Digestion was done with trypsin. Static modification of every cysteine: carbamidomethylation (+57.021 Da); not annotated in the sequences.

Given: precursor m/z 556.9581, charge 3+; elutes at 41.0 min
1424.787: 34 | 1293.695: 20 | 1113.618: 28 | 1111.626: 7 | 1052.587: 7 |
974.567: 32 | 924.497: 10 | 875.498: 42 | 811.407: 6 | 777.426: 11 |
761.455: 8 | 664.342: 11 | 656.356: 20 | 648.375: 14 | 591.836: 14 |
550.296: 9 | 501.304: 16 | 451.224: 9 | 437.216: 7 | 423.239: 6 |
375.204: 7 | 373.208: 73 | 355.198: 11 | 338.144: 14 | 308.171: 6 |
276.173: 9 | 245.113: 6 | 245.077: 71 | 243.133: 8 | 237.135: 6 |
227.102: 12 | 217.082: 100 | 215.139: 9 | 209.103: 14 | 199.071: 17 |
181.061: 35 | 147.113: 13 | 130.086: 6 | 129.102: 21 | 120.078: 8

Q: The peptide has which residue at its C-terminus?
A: Lysine (K).

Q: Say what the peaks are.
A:
147.11  y1 +K
373.21  y3 +PE
501.30  y4 +K
648.38  y5 +F
761.46  y6 +L
875.50  y7 +N
974.57  y8 +V
1111.63  y9 +H
591.84  y10²⁺ +A
656.36  y11²⁺ +E
1424.79  y12 +I
777.43  y13²⁺ +E
245.08  b2 +DE
129.10  y1-H2O
130.09  y1-NH3
355.20  y3-H2O
1293.70  y11-H2O
217.08  a2
209.10  int(AH)
215.14  int(EI-CO)
227.10  int(PE)
237.14  int(HV)
243.13  int(EI)
308.17  int(AHV)
338.14  int(EAH)
375.20  int(NLF)
437.22  int(EAHV)

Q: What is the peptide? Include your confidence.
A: DEIEAHVNLFKPEK (99%)

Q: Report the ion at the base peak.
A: That peak, m/z 217.082, is a2: the first 2 residues (DE), charge 1+, minus CO.